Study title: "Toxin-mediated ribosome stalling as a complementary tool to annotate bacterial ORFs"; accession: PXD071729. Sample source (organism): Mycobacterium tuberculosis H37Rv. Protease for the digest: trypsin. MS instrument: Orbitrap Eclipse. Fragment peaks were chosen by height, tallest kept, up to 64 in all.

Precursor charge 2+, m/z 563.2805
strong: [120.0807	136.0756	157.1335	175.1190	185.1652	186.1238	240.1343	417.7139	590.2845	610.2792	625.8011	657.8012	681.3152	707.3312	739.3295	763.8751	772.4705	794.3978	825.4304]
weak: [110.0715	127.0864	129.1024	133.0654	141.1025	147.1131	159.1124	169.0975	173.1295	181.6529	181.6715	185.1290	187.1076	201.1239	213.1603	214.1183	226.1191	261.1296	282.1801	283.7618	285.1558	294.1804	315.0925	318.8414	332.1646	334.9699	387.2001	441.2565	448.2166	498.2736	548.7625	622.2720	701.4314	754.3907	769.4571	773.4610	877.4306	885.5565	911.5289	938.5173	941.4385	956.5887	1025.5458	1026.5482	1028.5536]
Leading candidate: ALM(ox)LAAC(cam)FGR (prob. 99%)
Formula: C48H80N14O13S2 | Error: -0.6 ppm | Bond coverage: 5 of 9 | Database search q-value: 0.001 | From protein: Probable acyl-CoA dehydrogenase FadE6 (fadE6, P95228) | Protein positions: 332-341 | Taxon: Mycobacterium tuberculosis | Order taken from the database: A1-L2, A6-G9
Fragment matches:
120.0807 F immonium
157.1335 a2+
175.1190 y1+
185.1290 b2+
332.1646 b3+
498.2736 b5-H2O+
610.2792 y5+
681.3152 y6+
794.3978 y7+
941.4385 y8+